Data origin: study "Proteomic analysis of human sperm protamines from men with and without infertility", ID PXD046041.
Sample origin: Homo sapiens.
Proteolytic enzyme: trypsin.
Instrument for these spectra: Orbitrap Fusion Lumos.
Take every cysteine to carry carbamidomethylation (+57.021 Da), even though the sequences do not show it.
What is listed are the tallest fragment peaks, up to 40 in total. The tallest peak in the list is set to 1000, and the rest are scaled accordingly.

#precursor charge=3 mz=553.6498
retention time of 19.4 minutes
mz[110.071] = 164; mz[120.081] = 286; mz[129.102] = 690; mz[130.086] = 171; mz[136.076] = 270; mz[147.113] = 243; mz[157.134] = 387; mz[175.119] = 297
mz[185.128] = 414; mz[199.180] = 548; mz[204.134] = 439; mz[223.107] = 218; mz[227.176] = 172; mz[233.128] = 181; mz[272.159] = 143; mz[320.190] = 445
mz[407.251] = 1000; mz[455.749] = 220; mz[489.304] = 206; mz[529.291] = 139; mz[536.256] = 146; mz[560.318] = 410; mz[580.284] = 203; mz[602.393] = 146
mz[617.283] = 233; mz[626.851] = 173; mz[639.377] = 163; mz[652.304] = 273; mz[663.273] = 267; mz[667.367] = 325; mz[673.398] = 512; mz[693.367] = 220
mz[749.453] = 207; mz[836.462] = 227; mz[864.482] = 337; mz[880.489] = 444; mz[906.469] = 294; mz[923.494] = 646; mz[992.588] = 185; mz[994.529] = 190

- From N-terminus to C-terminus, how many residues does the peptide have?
  14 residues in total.

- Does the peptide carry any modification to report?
  Negative.

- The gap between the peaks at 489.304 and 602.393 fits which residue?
  The spacing of 113.089 matches leucine or isoleucine (L/I), whose residue mass is 113.084.

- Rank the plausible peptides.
    RLHPYKDFIATLGK, very strong, 99%

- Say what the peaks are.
  110.071 → immonium H
120.081 → immonium F
129.102 → y1-H2O
130.086 → y1-NH3
136.076 → immonium Y
147.113 → y1
204.134 → y2
272.159 → int. TLG
407.251 → b3
455.749 → b7(2+)
489.304 → y5
602.393 → y6
626.851 → y11(2+)
639.377 → a5
667.367 → b5
749.453 → y7
864.482 → y8
992.588 → y9

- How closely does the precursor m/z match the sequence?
  The error is -1.7 ppm relative to the theoretical m/z of 553.6507.